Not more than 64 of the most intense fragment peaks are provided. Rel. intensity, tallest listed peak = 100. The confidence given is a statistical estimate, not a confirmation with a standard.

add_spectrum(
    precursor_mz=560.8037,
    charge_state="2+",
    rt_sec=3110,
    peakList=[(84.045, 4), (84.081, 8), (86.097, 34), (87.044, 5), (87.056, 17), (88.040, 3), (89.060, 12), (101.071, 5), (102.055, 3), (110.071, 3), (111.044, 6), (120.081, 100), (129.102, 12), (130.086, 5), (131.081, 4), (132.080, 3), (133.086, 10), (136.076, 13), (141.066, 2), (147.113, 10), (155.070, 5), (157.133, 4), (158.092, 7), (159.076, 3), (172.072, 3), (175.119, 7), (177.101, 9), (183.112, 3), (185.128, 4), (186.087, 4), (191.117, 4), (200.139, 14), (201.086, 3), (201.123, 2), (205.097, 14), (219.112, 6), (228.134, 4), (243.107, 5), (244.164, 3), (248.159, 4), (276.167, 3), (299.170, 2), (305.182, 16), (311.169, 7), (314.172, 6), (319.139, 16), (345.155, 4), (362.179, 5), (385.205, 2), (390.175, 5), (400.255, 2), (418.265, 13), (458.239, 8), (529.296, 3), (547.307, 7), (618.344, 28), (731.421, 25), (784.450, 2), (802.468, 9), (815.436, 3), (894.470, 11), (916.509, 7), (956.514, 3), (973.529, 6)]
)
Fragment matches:
147.113,y1
248.159,y2
305.182,y3
418.265,y4
547.307,y5
618.344,y6
731.421,y7
802.468,y8
916.509,y9
973.529,y10
205.097,b2
319.139,b3
390.175,b4
129.102,y1-H2O
130.086,y1-NH3
400.255,y4-H2O
529.296,y5-H2O
784.450,y8-H2O
956.514,y10-NH3
177.101,a2
362.179,a4
131.081,GT-CO internal
141.066,GT-H2O internal
157.133,AL-CO internal
158.092,NA-CO internal
159.076,GT internal
172.072,GN internal
185.128,AL internal
186.087,NA internal
201.086,AE internal
243.107,GNA internal
299.170,NAL internal
314.172,LAE internal
385.205,ALAE internal
84.045,imm(E-H2O)
84.081,imm(K-NH3)
86.097,imm(L/I)
87.056,imm(N)
102.055,imm(E)
120.081,imm(F)
Assignment: FGNALAELGTK
Confidence: 99%
Other contenders: none in contention
Modifications: none; Molecular formula: C50H81N13O16; Precursor mass error: +0.4 ppm; Cleavages seen: 10 of 10; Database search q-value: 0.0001; Order not fixed by the main ion series: none

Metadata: Digested with trypsin. Measured on Q Exactive (HCD).